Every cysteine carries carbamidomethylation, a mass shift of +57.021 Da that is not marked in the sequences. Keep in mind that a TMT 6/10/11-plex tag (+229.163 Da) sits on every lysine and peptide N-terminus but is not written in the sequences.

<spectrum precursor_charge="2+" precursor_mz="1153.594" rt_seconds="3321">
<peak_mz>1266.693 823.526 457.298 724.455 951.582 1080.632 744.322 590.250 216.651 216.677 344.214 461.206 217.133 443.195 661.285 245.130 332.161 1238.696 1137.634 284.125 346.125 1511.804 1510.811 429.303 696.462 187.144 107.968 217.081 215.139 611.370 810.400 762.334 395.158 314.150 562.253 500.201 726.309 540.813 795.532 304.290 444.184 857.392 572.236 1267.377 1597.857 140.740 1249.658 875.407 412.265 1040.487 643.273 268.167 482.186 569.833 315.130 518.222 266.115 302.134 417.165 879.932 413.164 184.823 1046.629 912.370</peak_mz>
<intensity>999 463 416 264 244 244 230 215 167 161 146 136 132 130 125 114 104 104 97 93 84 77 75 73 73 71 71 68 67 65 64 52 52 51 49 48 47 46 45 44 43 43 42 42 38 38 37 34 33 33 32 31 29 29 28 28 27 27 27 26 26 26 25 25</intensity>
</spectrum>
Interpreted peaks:
- y9, 1040.487
- b1, 344.214
- b2, 457.298
- b4, 611.370
- b5, 724.455
- b6, 823.526
- b7, 951.582
- b8, 1080.632
- b9, 1137.634
- b10, 1266.693
- b12, 1510.811
- b13, 1597.857
- b10-NH3, 1249.658
- a2, 429.303
- a5, 696.462
- a6, 795.532
- a10, 1238.696
- int(TL-CO), 187.144
- int(TL), 215.139
- int(SE), 217.081
- int(PF-CO), 217.133
- int(PF), 245.130
- int(GEP-H2O), 266.115
- int(LPG), 268.167
- int(GEP), 284.125
- int(EAT), 302.134
- int(PFS-H2O), 314.150
- int(QEG), 315.130
- int(PFS), 332.161
- int(SEE), 346.125
- int(EGEP), 413.164
- int(SEEA), 417.165
- int(EPFS), 461.206
- int(PFSEE), 590.250
- int(PFSEEA), 661.285
- b12 isotope, 1511.804
Proposed sequence: NLPGLVQEGEPFSEEATLF
Est. probability: 99%
PTMs: only the fixed ones
Molecular formula: C102[13C]4H161N22[15N]O34
Theoretical neutral mass: 2305.1681 Da
Share of listed intensity explained: 75%
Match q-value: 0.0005
Precursor neutral mass: 2305.173 Da
Specificity: one end was not made by the enzyme
Order taken from the database: P3-G4, P11-F12, E14-F19

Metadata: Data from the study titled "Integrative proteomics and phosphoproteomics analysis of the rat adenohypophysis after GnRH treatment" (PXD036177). Species sampled: Rattus norvegicus. Recorded for this sample: material: adenohypophysis; multiplexed conditions: negative control and GnRH (gonadorelin) treated. Proteolytic enzyme: trypsin. Fragmentation: HCD; instrument: Q Exactive HF.